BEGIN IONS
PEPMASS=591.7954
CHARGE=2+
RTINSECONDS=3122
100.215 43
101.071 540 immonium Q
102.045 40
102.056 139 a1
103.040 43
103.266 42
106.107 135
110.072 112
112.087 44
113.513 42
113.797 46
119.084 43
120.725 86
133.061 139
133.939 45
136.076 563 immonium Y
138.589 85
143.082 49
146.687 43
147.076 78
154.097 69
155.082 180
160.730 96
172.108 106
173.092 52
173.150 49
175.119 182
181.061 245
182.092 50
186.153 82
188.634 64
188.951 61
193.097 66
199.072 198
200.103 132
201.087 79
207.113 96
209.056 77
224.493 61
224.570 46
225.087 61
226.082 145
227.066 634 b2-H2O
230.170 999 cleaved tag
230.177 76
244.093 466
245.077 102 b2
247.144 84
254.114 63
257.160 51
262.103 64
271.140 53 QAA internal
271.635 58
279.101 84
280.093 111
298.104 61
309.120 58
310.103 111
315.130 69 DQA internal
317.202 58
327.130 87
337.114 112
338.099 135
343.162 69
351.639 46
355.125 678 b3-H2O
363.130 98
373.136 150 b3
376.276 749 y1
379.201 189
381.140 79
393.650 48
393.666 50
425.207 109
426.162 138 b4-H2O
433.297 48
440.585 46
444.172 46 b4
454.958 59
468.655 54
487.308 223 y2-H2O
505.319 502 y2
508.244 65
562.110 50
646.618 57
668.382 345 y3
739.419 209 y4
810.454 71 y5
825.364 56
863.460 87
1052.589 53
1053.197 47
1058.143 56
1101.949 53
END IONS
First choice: EDQAAYEK[TMT6plex] (firm, 99%)
Modified residues: a TMT 6/10/11-plex tag on K8 | Formula: C48[13C]4H80N11[15N]O19 | Monoisotopic mass: 1181.5767 Da | Backbone bonds with an ion: 6 of 7 | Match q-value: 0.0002 | Order not fixed by the main ion series: E1-D2

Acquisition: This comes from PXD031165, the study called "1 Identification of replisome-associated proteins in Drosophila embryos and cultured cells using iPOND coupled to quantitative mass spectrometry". The sample was prepared from Drosophila melanogaster. Conditions of this sample: material: whole embryos; time: 3-5 h after egg laying (post-MZT); extract: iPOND streptavidin pull-down of EdU-labelled nascent chromatin; multiplexed conditions: EdU pulse and thymidine chase replicates. Protein cleavage by trypsin. The peptide ions were fragmented by HCD.